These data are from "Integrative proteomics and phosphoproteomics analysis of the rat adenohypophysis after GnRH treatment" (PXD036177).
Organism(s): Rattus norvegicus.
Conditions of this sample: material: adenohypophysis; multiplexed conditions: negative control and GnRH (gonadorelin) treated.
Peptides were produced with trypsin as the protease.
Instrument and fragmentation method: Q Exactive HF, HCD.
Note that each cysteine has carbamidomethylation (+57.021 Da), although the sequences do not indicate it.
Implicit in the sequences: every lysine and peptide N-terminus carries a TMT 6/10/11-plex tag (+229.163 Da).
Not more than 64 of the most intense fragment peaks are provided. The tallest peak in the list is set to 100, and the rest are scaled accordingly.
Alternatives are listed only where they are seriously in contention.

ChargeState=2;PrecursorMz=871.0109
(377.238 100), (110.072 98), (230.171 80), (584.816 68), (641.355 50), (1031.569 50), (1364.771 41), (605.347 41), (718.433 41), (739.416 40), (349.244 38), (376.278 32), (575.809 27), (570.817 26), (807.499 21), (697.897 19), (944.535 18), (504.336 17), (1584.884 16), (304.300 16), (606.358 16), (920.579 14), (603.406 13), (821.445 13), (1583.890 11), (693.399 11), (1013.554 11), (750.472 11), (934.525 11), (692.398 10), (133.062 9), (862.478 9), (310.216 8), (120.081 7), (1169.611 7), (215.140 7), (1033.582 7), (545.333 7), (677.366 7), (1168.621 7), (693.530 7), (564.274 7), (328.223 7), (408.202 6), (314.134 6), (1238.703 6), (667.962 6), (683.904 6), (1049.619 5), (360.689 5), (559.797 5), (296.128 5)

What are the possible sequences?
FPAFELGFVQK
Probability correct: 0.99

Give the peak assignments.
y1 +K 376.278, y2 +Q 504.336, y3 +V 603.406, y4 +F 750.472, y5 +G 807.499, y6 +L 920.579, y7 +E 1049.619, y10 +PAF 1364.771, b1 +F 377.238, b3 +PA 545.333, b4 +F 692.398, b5 +E 821.445, b6 +L 934.525, a1 349.244, imm. F 120.081, tag ion 230.171

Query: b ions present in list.
b1, b3, b4, b5 and b6.

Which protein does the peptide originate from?
LanC like glutathione S-transferase 2 (Lancl2, A0ABK0LJ32), residues 503 to 513.

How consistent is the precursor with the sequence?
Using the theoretical m/z of 871.0081, one obtains an error of +3.2 ppm.